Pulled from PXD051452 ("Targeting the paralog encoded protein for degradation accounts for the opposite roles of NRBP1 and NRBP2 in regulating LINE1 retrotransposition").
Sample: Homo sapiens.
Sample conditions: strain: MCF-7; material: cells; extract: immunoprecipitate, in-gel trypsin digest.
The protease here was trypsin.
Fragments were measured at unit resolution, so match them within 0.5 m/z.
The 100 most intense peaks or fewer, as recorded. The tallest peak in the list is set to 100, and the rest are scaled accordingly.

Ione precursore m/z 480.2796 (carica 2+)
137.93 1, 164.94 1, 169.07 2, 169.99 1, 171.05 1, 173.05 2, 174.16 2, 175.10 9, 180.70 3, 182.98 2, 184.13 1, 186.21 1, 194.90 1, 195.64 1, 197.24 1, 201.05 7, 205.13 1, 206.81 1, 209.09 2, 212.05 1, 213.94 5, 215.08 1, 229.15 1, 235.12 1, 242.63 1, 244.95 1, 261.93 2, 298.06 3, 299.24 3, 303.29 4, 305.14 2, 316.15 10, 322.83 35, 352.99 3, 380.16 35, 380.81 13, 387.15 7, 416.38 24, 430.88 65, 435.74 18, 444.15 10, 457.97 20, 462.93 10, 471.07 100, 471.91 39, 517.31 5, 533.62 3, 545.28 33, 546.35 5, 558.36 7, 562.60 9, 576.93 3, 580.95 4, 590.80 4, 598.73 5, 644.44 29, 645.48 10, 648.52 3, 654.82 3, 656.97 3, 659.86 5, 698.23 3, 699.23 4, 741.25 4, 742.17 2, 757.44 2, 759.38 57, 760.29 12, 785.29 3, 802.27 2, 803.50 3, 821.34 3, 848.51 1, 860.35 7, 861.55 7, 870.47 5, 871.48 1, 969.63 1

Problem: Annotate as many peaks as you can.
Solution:
y1: 175.10
y2: 303.29
y3: 416.38
y4: 545.28
y5: 644.44
y5^2: 322.83
y6: 759.38
y6^2: 380.16
y7^2: 430.88
b2: 201.05
b3: 316.15
b7: 785.29
b2-H2O: 182.98
b3-H2O: 298.06
a4: 387.15
p-H2O^2: 471.07
y4 isotope: 546.35
y5 isotope: 645.48
y6 isotope: 760.29

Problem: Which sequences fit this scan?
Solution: VTDVELKR [99%]

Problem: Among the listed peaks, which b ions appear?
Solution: b2, b3 and b7.

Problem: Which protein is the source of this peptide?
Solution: Ubiquitin carboxyl-terminal hydrolase 32 (USP32, Q8NFA0), residues 20 to 27.

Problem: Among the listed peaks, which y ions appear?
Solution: y1, y2, y3, y4, y5, y6 and y7.